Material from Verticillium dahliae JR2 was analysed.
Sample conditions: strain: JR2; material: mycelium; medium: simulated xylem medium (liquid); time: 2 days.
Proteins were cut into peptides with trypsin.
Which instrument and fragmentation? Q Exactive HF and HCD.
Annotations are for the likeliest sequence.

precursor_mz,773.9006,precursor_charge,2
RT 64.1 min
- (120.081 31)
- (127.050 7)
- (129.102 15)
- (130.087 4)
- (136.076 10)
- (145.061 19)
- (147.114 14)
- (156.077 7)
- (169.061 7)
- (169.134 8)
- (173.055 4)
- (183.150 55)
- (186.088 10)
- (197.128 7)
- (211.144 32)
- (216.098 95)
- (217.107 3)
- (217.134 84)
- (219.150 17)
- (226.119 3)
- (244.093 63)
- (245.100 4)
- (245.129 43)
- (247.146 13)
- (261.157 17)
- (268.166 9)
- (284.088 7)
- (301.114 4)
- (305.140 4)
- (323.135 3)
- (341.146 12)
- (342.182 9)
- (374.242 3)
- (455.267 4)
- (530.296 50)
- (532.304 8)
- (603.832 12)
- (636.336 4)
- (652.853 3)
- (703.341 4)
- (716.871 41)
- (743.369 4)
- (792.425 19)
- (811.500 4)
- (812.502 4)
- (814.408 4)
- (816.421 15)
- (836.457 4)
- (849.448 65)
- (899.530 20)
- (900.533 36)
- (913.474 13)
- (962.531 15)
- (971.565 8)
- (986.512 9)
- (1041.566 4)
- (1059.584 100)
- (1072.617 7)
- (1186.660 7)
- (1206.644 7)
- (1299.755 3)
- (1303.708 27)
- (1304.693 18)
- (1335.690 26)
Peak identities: y1 +K 147.114, y5 532.304, y7 +PY 792.425, y8 +G 849.448, y9 +L 962.531, y10 +P 1059.584, y10(2+) 530.296, y11 +F 1206.644, y11(2+) 603.832, y12 +P 1303.708, b1 +[Carbamidomethyl]-D 173.055, b2 +A 244.093, b3 +P 341.146, y1-18 129.102, y1-17 130.087, y10-18 1041.566, b3-18 323.135, a1 145.061, a2 216.098, PL-28 internal 183.150, PL internal 211.144, PF-28 internal 217.134, PF internal 245.129, PLG internal 268.166, PFP internal 342.182, PFPL internal 455.267, imm. F 120.081, imm. Y 136.076
Possible peptides:
1. [Carbamidomethyl]-DAPFPLGPYSQAVK (likely, 80%)
2. D[Carbamidomethyl]APFPLGPYSQAVK (unlikely, 5%)
Localization is not certain.
Precursor neutral mass: 1545.787 Da